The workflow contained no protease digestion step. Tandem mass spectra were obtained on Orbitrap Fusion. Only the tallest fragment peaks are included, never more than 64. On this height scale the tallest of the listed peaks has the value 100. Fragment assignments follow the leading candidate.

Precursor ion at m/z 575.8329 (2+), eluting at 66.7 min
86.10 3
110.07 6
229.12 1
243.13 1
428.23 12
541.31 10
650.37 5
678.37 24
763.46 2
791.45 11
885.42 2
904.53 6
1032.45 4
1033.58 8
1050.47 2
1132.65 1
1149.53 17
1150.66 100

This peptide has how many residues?
The peptide has 10 residues.

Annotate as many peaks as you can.
| m/z | ion |
|---|---|
| 86.10 | immonium L/I |
| 110.07 | immonium H |
| 229.12 | y2-H2O |
| 428.23 | b4 |
| 541.31 | b5 |
| 650.37 | a6 |
| 678.37 | b6 |
| 763.46 | a7 |
| 791.45 | b7 |
| 904.53 | b8 |
| 1033.58 | b9 |
| 1150.66 | prec |

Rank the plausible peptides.
RVGDIHILEV
Estimated probability: 0.99

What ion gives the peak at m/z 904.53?
The peak at m/z 904.53 comes from b8, that is, the first 8 residues (RVGDIHIL), charge 1+.

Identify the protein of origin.
Zinc finger and BTB domain-containing protein 5 (ZBTB5, O15062), residues 388 to 397.

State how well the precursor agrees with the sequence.
The calculated value is m/z 575.8326, and the resulting error is +0.6 ppm.